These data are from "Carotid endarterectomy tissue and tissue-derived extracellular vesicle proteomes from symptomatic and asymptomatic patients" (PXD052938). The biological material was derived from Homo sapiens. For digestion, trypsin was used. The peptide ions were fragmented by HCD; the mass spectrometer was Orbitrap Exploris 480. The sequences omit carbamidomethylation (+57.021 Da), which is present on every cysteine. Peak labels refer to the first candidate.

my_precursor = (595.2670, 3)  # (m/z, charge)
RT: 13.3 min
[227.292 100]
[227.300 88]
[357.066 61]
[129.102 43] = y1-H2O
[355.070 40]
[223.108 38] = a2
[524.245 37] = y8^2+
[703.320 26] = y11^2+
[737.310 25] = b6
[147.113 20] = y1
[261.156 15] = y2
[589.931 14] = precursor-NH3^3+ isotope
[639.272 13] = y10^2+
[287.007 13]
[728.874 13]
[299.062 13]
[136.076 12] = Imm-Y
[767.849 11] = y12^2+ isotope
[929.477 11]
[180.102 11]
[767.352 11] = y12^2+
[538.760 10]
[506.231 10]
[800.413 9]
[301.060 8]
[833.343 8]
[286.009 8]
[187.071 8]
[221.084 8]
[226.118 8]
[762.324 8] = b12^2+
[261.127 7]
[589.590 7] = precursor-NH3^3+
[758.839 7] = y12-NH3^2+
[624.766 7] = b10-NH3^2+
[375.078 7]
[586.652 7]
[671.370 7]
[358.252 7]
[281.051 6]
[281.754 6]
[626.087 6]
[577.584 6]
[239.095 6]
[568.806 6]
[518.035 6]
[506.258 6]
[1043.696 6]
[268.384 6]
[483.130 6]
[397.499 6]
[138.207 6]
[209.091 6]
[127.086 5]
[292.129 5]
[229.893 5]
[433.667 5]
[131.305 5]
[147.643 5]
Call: SYQKN(deam)DWRDAEENK
Probability: 90%
Other contenders: n/a
PTMs: deamidation on N5
Precursor error: -1.0 ppm
Matched intensity: 34%
Backbone bonds with an ion: 6 of 13
Neutral mass: 1782.779 Da